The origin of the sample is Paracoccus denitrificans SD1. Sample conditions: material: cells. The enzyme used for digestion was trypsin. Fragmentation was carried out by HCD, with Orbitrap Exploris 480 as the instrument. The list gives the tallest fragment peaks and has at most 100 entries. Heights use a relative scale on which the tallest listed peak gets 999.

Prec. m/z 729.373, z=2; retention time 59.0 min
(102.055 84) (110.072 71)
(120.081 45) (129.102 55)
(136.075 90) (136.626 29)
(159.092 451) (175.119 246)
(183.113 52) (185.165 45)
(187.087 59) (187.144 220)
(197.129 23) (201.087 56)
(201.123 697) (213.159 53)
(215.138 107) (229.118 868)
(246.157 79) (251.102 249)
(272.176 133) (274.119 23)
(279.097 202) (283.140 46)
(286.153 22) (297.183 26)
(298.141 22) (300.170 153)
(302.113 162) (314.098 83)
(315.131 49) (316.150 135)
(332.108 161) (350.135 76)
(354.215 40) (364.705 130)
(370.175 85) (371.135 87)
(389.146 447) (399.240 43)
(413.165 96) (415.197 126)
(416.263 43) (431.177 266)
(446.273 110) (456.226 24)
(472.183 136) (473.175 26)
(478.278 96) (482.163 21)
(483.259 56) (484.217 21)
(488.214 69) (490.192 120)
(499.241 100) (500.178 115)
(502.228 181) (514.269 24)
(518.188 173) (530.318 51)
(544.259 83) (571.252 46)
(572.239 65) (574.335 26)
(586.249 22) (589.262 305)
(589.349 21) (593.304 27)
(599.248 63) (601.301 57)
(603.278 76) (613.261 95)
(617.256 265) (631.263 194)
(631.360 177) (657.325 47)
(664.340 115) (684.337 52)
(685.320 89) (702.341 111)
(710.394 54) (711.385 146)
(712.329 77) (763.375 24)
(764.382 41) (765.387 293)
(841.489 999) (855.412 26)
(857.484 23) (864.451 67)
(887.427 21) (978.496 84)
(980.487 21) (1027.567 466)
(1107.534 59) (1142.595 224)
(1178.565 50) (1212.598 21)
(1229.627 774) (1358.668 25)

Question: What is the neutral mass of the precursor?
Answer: A neutral mass of 1456.731 Da follows from (m/z − 1.00728) × 2.

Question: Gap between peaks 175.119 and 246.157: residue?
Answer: Delta = 71.038; match: alanine (A) (residue mass 71.037).

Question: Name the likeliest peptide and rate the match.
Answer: VESDWLPGQSLAR, confident, 99%

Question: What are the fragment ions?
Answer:
| m/z | ion |
|---|---|
| 841.489 | y8 |
| 229.118 | b2 |
| 1229.627 | y11 |
| 201.123 | a2 |
| 1027.567 | y9 |
| 159.092 | imm W |
| 389.146 | int. SDW |
| 589.262 | a5 |
| 431.177 | b4 |
| 617.256 | b5 |
| 175.119 | y1 |
| 1142.595 | y10 |
| 502.228 | int. SDWL |
| 518.188 | int. ESDW |
| 302.113 | int. DW |
| 332.108 | int. ESD |
| 300.170 | int. WL |
| 711.385 | y7-NH3 |
| 316.150 | b3 |
| 272.176 | int. WL-CO |
| 364.705 | y7++ |
| 415.197 | int. DWL |
| 446.273 | y4 |
| 413.165 | b4-H2O |
| 371.135 | int. SDW-H2O |
| 102.055 | imm E |
| 314.098 | int. ESD-H2O |
| 246.157 | y2 |
| 712.329 | b6-H2O |
| 599.248 | b5-H2O |
| 483.259 | int. PGQSL |
| 710.394 | y7-H2O |
| 283.140 | int. PGQ |
| 574.335 | y5 |
| 1358.668 | y12 |
| 274.119 | int. DW-CO |
| 298.141 | b3-H2O |
| 1212.598 | b11 |
Probable second peptide in the scan: DYAENVTADFGVR (2+, m/z 728.84): b2 279.097, b3 350.135, y4 478.278, y5 593.304, y6 664.340, y7 765.387, y9 978.496